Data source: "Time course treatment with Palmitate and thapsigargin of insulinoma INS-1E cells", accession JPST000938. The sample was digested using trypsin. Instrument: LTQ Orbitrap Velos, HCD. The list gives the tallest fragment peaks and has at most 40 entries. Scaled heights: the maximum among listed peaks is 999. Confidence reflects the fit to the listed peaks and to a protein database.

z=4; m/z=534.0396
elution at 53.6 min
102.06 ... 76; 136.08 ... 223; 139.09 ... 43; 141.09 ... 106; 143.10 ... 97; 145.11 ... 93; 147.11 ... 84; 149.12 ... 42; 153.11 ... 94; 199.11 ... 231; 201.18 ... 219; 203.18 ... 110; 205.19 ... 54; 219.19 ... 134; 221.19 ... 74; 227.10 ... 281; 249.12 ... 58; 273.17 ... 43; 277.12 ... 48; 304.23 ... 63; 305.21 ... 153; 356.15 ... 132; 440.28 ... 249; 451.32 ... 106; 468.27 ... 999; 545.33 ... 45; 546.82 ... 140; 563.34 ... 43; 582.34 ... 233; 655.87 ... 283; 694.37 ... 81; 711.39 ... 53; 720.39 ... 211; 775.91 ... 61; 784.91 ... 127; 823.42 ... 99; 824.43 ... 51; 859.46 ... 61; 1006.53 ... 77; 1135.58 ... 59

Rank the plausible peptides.
(itraq8)-YPEEFALRDQEK(itraq8)
Assignment confidence: almost certain, 99%
Alternatives: nothing close

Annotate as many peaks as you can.
451.32 (y1), 546.82 (y6²⁺), 582.34 (y7²⁺), 720.39 (y9²⁺), 784.91 (y10²⁺), 468.27 (b1), 694.37 (b3), 823.42 (b4), 563.34 (y2-NH3), 711.39 (y9-H2O²⁺), 775.91 (y10-H2O²⁺), 824.43 (y11-H2O²⁺), 440.28 (a1), 199.11 (int(PE-CO)), 227.10 (int(PE)), 249.12 (int(EF-CO)), 277.12 (int(EF)), 356.15 (int(PEE)), 102.06 (imm E), 136.08 (imm Y), 305.21 (intact tag)

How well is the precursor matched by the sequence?
Calc. m/z 534.0414, error -3.3 ppm.

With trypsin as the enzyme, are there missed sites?
1 altogether: after R8.

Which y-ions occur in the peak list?
y1, y6, y7, y9 and y10.

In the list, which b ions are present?
b1, b3 and b4.